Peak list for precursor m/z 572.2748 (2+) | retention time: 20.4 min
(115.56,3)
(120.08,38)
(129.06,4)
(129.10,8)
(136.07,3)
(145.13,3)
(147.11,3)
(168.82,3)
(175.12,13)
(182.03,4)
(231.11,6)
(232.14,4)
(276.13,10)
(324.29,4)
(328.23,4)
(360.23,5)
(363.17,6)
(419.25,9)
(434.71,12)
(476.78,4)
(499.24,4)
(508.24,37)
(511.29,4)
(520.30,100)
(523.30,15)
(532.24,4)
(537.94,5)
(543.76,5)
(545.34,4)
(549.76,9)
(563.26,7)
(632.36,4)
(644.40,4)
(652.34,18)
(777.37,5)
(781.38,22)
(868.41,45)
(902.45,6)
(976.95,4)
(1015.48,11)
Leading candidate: GAFSEEYK[Carbamidomethyl]R
Match confidence: highly likely, 90%
Elemental formula: C50H74N14O17 | Calculated mass: 1142.5356 Da | Backbone bonds with an ion: 8 of 8 | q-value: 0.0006 | Protein: 2',3'-cyclic-nucleotide 3'-phosphodiesterase (CNP, P09543) | Location: 94-102 | Species: Homo sapiens | Observed mass: 1142.535 Da
Marked peaks: y6 (868.41), imm F (120.08), y7 2+ (508.24), y5 (781.38), y4 (652.34), y3 (523.30), y1 (175.12), y6 2+ (434.71), y7 (1015.48), b3 (276.13), prec-H2O 2+ (563.26), b4 (363.17), y8 2+ (543.76), y2 (360.23), b2 (129.06), y7-H2O 2+ (499.24), imm Y (136.07)

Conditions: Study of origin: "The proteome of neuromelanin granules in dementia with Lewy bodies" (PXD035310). Sample organism: Homo sapiens. The peptides result from digestion with trypsin. Acquisition: HCD on Orbitrap Fusion Lumos.